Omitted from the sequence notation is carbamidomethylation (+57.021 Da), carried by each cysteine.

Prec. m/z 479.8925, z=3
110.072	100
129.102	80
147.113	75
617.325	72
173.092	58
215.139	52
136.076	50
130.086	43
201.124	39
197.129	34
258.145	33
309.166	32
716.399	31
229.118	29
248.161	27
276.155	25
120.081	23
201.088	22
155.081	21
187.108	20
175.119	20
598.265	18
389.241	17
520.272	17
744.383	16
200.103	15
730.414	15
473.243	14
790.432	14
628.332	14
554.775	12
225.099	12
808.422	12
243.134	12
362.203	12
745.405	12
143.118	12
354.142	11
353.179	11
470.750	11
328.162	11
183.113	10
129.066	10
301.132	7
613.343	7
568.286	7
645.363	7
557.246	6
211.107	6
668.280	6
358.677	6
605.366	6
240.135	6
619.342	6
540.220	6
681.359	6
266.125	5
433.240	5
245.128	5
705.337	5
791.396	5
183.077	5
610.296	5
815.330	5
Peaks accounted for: 147.11 y1 +K; 276.16 y2 +E; 389.24 y3 +L; 808.42 y6 +QQY; 473.24 y7^2 +H; 554.78 y8^2 +Y; 201.09 b2 +AE; 129.10 y1-H2O; 130.09 y1-NH3; 258.15 y2-H2O; 791.40 y6-NH3; 610.30 y9-H2O^2; 183.08 b2-H2O; 173.09 a2; 557.25 YHQQ internal; 110.07 immonium H; 136.08 immonium Y
Best hit: AEEYHQQYLEK
ID confidence: confident, 99%
Not ruled out: n/a
Modifications: none
Monoisotopic mass: 1436.6572 Da
Mass error: -1.1 ppm
Matched intensity: 43%
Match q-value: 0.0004
Precursor neutral mass: 1436.656 Da

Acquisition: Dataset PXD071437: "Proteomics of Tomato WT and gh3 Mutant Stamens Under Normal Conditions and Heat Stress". Origin (species): Solanum lycopersicum. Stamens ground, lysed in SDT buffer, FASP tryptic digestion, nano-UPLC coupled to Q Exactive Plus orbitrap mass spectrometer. Conditions of this sample: strain: Micro-Tom; material: stamens from 10 mm floral buds. Peptides were produced with trypsin as the protease.